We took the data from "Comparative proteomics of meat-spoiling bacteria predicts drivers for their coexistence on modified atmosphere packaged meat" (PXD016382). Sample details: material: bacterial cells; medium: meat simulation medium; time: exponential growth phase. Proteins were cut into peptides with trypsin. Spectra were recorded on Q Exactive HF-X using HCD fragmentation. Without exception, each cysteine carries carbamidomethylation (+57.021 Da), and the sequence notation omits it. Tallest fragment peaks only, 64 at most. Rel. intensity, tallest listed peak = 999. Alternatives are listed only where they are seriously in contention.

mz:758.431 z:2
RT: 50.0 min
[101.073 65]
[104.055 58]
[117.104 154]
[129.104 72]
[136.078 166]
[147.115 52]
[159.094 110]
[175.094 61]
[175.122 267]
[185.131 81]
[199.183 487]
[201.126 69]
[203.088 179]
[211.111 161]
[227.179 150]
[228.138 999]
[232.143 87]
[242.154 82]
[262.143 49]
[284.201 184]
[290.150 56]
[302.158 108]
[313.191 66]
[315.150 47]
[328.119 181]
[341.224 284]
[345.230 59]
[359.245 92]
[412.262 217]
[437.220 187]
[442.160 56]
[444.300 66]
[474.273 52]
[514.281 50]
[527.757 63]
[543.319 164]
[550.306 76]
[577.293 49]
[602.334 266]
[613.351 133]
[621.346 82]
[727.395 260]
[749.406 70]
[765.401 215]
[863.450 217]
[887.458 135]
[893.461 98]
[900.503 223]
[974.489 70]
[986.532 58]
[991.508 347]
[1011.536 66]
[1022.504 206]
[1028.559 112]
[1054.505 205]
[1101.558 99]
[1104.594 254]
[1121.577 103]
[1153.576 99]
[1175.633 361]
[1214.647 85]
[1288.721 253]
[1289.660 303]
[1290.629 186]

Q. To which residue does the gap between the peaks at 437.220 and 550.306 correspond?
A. It works out to 113.086, which fits leucine or isoleucine (L/I) (residue mass 113.084).

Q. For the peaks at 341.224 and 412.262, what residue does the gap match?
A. They sit 71.038 apart, and that matches alanine (A) (residue mass 71.037).

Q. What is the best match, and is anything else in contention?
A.
#1 VQIAIQNQAIFDR (0.99)

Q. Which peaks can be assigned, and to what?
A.
101.07: imm Q
175.12: y1
211.11: b2-NH3
228.14: b2
290.15: y2
313.19: internal QIA
341.22: b3
412.26: b4
437.22: y3
550.31: y4
621.35: y5
749.41: y6
863.45: y7
974.49: y8-NH3
991.51: y8
1104.59: y9
1175.63: y10
1288.72: y11
Another precursor seems to contribute: SRGNVVNPDDVVEQYGADALR (3+), giving y3 359.25, y4 474.27, b5 514.28, y6 602.33, b6 613.35, b7 727.40, y7 765.40, y8 893.46, y9 1022.50, b10 1054.51, y10 1121.58, b11 1153.58